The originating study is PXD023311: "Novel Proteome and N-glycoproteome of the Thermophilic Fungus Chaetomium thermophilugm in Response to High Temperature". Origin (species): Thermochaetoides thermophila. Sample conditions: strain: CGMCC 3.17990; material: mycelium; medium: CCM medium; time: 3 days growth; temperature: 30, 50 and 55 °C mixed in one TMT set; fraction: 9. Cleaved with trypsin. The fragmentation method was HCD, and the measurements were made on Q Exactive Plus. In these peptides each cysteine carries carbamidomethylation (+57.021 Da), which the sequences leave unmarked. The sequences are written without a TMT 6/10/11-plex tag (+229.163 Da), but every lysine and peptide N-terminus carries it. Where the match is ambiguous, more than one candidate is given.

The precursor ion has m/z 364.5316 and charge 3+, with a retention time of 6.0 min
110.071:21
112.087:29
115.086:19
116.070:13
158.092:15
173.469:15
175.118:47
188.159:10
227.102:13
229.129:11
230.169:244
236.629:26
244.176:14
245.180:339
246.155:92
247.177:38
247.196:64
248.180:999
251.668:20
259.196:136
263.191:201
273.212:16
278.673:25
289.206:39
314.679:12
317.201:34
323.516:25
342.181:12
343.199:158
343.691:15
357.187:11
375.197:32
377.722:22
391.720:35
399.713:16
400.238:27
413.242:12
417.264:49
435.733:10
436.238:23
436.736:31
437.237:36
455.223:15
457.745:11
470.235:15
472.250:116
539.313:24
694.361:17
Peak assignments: 175.118 [y1+], 246.155 [y2+], 375.197 [y3+], 472.250 [y4+], 236.629 [y4++], 314.679 [y5++], 317.201 [b1+], 158.092 [y1-NH3+], 229.129 [y2-NH3+], 357.187 [y3-H2O+], 455.223 [y4-NH3+], 400.238 [b2-CH4SO+], 289.206 [a1+], 436.238 [a2+], 343.199 [p-CH4SO+++], 112.087 [imm R-NH3], 230.169 [intact tag]
Best candidate: SM[Oxidation]RPEAR [0.90]
PTMs: oxidation on M2; Share of listed intensity explained: 29%; Bonds covered: 6 of 6; From protein: 60S ribosomal protein L24-like protein (CTHT_0014380, G0S1P9); Protein positions: 139-145; Organism: Chaetomium thermophilum; Neutral mass: 1090.573 Da